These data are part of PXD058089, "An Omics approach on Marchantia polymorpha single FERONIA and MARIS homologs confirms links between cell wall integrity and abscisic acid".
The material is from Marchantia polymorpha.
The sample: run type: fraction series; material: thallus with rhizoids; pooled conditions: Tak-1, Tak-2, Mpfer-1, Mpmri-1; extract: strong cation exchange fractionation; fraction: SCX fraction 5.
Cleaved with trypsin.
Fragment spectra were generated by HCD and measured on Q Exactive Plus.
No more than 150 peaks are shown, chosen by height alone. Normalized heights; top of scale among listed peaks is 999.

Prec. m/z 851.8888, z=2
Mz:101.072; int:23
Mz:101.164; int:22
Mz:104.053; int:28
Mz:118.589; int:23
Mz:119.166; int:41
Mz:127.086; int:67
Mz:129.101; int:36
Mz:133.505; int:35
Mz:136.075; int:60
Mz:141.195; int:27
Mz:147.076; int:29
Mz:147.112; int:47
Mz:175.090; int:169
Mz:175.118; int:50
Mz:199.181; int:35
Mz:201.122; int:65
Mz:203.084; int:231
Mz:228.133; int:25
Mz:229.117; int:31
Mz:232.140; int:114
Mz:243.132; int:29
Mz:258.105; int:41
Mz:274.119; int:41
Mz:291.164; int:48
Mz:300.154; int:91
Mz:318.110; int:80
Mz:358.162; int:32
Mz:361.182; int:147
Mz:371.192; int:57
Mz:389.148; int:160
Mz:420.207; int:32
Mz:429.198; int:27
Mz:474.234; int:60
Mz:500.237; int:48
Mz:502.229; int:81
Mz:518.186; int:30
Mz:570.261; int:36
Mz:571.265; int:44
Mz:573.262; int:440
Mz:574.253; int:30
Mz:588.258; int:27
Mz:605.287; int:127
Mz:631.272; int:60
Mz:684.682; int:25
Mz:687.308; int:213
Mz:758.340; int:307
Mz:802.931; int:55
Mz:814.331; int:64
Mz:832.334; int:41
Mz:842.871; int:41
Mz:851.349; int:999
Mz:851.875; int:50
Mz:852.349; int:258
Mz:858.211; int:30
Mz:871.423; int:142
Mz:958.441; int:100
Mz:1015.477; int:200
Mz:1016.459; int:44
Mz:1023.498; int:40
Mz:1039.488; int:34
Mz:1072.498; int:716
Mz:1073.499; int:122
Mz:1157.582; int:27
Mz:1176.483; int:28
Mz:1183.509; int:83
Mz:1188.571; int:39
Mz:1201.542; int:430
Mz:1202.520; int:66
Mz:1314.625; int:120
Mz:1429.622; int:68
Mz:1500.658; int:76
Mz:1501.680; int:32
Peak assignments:
m/z 175.118: y1
m/z 232.140: y2
m/z 361.182: y3
m/z 573.262: y5
m/z 687.308: y6
m/z 758.340: y7
m/z 871.423: y8
m/z 1015.477: y10
m/z 1072.498: y11
m/z 1201.542: y12
m/z 1314.625: y13
m/z 203.084: b2
m/z 274.119: b3
m/z 389.148: b4
m/z 502.229: b5
m/z 631.272: b6
m/z 1016.459: b11
m/z 814.331: b9-H2O
m/z 175.090: a2
m/z 474.234: a5
m/z 201.122: int(SI)
m/z 229.117: int(DL)
m/z 243.132: int(LE)
m/z 300.154: int(ADL)
m/z 318.110: int(MAD)
m/z 358.162: int(DLE)
m/z 429.198: int(ADLE)
m/z 104.053: immonium M
m/z 1073.499: y11 13C
Peptide: AMADLEGGSIANPDEGR
Estimated confidence: 99%
Other candidates: none found
Molecular formula: C68H111N21O28S
Matched intensity: 58%
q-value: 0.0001
Measured neutral mass: 1701.763 Da
Residues whose order the peaks leave open: A1-M2, G8-S9, P13-D14